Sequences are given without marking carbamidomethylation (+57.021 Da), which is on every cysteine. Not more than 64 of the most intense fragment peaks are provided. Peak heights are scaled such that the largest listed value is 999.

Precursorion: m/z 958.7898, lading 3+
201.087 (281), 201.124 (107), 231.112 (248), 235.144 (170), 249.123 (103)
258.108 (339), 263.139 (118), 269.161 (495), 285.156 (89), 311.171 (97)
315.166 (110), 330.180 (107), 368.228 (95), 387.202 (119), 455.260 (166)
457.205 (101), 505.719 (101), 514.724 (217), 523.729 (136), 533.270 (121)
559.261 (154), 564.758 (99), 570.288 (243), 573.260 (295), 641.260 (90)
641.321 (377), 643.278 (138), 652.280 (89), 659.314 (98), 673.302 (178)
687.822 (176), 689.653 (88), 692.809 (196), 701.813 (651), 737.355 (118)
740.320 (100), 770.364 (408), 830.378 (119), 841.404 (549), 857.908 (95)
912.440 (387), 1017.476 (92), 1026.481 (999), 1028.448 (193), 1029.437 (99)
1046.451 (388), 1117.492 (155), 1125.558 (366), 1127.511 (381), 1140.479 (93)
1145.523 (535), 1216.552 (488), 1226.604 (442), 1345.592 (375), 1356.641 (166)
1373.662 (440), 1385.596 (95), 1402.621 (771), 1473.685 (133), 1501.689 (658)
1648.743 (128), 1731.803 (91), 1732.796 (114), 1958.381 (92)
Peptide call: VYTGTHGNESVAEGVFTVNAAEADSVIH, probability 0.99
Mods: none; Formula: C124H188N34O45; Error: +0.3 ppm; Cleavages seen: 20 of 27; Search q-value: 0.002; Peptide ends: one end was not made by the enzyme; Residues whose order the peaks leave open: V1-Y2, T3-H6, G7-N8, E9-S10, I27-H28
Identified fragments:
201.087 (281) "int AE", 201.124 (107) "int TV", 231.112 (248) "int FT-H2O", 235.144 (170) "a2", 249.123 (103) "int FT"
258.108 (339) "int AEG", 263.139 (118) "b2", 269.161 (495) "y2", 285.156 (89) "int VNA", 311.171 (97) "?"
315.166 (110) "int TVN", 330.180 (107) "?", 368.228 (95) "y3", 387.202 (119) "?", 455.260 (166) "y4"
457.205 (101) "?", 505.719 (101) "?", 514.724 (217) "b10-H2O(2+)", 523.729 (136) "b10(2+)", 533.270 (121) "?"
559.261 (154) "?", 564.758 (99) "?", 570.288 (243) "y5", 573.260 (295) "b11(2+)", 641.260 (90) "?"
641.321 (377) "y6", 643.278 (138) "?", 652.280 (89) "?", 659.314 (98) "b6", 673.302 (178) "b13(2+)"
687.822 (176) "?", 689.653 (88) "?", 692.809 (196) "b14-H2O(2+)", 701.813 (651) "b14(2+)", 737.355 (118) "?"
740.320 (100) "?", 770.364 (408) "y7", 830.378 (119) "b8", 841.404 (549) "y8", 857.908 (95) "?"
912.440 (387) "y9", 1017.476 (92) "b20(2+)", 1026.481 (999) "y10", 1028.448 (193) "b10-H2O", 1029.437 (99) "?"
1046.451 (388) "b10", 1117.492 (155) "?", 1125.558 (366) "y11", 1127.511 (381) "b11-H2O", 1140.479 (93) "?"
1145.523 (535) "b11", 1216.552 (488) "b12", 1226.604 (442) "y12", 1345.592 (375) "b13", 1356.641 (166) "y13-NH3"
1373.662 (440) "y13", 1385.596 (95) "b14-NH3", 1402.621 (771) "b14", 1473.685 (133) "a15", 1501.689 (658) "b15"
1648.743 (128) "b16", 1731.803 (91) "b17-H2O", 1732.796 (114) "b17-H2O 13C", 1958.381 (92) "?"

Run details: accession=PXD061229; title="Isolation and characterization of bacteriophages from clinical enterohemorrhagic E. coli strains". Sample conditions: organism: Escherichia phage; strain: phi296; material: CsCl-purified phage particles; shiga toxin gene: absent. The protein sample was treated with trypsin for digestion. Instrument = Orbitrap Fusion Lumos; fragmentation = HCD.